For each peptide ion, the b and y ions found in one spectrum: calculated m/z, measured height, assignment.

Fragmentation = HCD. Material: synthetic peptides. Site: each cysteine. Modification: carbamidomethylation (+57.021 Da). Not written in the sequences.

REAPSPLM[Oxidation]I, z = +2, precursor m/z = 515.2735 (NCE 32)
> '132.102','7' y1
> '271.140','1' b5++
> '279.137','42' y2
> '286.151','2' b2
> '319.666','17' b6++
> '357.188','8' b3
> '376.208','7' b7++
> '392.221','2' y3
> '449.726','5' b8++
> '454.241','2' b4
> '489.274','11' y4
> '541.273','90' b5
> '638.326','3' b6
> '751.410','100' b7
> '898.445','17' b8

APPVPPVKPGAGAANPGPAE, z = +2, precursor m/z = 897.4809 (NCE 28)
> '169.097','20' b2
> '219.098','2' y2
> '266.150','25' b3
> '316.150','29' y3
> '365.218','27' b4
> '373.172','7' y4
> '462.271','3' b5
> '470.225','100' y5
> '584.267','6' y6
> '658.392','2' b7
> '662.872','2' b15++
> '711.399','1' b16++
> '715.375','18' y16++
> '739.909','2' b17++
> '786.487','3' b8
> '788.436','1' b18++
> '823.954','2' b19++
> '861.962','7' y19++
> '1008.474','6' y12
> '1011.599','1' b11
> '1136.569','2' y13
> '1139.657','3' b13
> '1210.694','6' b14
> '1324.737','39' b15
> '1332.691','2' y15
> '1429.743','31' y16
> '1478.811','5' b17
> '1625.865','4' y18

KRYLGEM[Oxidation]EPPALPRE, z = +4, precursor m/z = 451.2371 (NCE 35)
> '148.060','6' y1
> '201.111','8' y3++
> '285.203','1' b2
> '304.162','4' y2
> '341.698','4' y6++
> '341.836','2' b8+++
> '374.211','6' b6++
> '390.224','4' y7++
> '401.214','100' y3
> '447.729','16' b7++
> '512.250','42' b8++
> '514.298','21' y4
> '560.776','38' b9++
> '561.351','2' b4
> '585.336','25' y5
> '609.303','7' b10++
> '618.372','2' b5
> '644.821','9' b11++
> '682.388','21' y6
> '747.415','5' b6
> '779.441','1' y7
> '894.450','2' b7
> '1023.493','4' b8

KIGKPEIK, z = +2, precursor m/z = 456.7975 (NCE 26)
> '147.113','29' y1
> '242.186','13' b2
> '260.197','23' y2
> '392.750','5' y7++
> '427.303','10' b4
> '486.292','37' y4
> '614.387','2' y5
> '653.398','24' b6
> '671.409','100' y6
> '766.482','32' b7
> '784.493','77' y7

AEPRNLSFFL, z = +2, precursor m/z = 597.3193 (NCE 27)
> '132.102','13' y1
> '201.087','13' b2
> '279.170','50' y2
> '384.704','2' b7++
> '426.239','3' y3
> '458.238','10' b8++
> '497.279','13' y8++
> '531.772','7' b9++
> '681.368','8' b6
> '768.400','20' b7
> '915.468','100' b8
> '993.552','31' y8
> '1062.537','25' b9

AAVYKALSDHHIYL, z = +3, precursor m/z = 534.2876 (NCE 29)
> '132.102','36' y1
> '143.081','36' b2
> '242.150','16' b3
> '295.165','52' y2
> '341.687','2' y5++
> '405.213','3' b4
> '408.249','2' y3
> '442.717','2' y7++
> '528.777','5' b10++
> '545.308','5' y4
> '597.307','100' b11++
> '598.825','17' y10++
> '604.345','14' b6
> '653.849','77' b12++
> '680.356','38' y11++
> '682.367','8' y5
> '717.429','3' b7
> '729.891','46' y12++
> '735.380','27' b13++
> '765.409','17' y13++
> '797.394','3' y6
> '884.426','8' y7
> '919.488','4' b9
> '997.510','4' y8
> '1056.547','14' b10
> '1068.547','11' y9
> '1193.606','1' b11
> '1196.642','2' y10

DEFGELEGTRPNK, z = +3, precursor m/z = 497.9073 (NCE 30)
> '131.081','3' y2++
> '147.113','7' y1
> '245.077','64' b2
> '336.693','6' y6++
> '358.208','10' y3
> '392.145','1' b3
> '401.214','11' y7++
> '457.756','38' y8++
> '514.310','5' y4
> '522.278','15' y9++
> '550.788','88' y10++
> '624.323','100' y11++
> '672.379','60' y6
> '688.844','3' y12++
> '801.421','48' y7
> '914.505','27' y8
> '1043.548','4' y9
> '1100.569','6' y10

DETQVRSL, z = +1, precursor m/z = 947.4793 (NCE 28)
> '245.077','6' b2
> '346.124','5' b3
> '375.235','5' y3
> '474.183','12' b4
> '474.303','5' y4
> '573.251','13' b5
> '602.362','4' y5
> '703.410','56' y6
> '729.353','24' b6
> '816.385','10' b7
> '832.452','100' y7

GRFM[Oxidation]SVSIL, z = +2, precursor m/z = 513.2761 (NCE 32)
> '132.102','43' y1
> '214.130','2' b2
> '245.186','17' y2
> '298.136','4' b5++
> '332.218','1' y3
> '347.671','3' b6++
> '361.198','1' b3
> '391.187','17' b7++
> '447.729','2' b8++
> '508.234','11' b4
> '595.266','24' b5
> '694.334','31' b6
> '781.366','100' b7
> '894.450','37' b8

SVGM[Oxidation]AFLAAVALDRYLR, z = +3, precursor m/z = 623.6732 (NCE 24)
> '187.108','16' b2
> '244.129','4' b3
> '391.165','4' b4
> '462.202','2' b5
> '538.814','2' y9++
> '574.333','6' y10++
> '630.875','10' y11++
> '704.409','18' y12++
> '739.928','29' y13++
> '813.445','8' y14++
> '841.956','100' y15++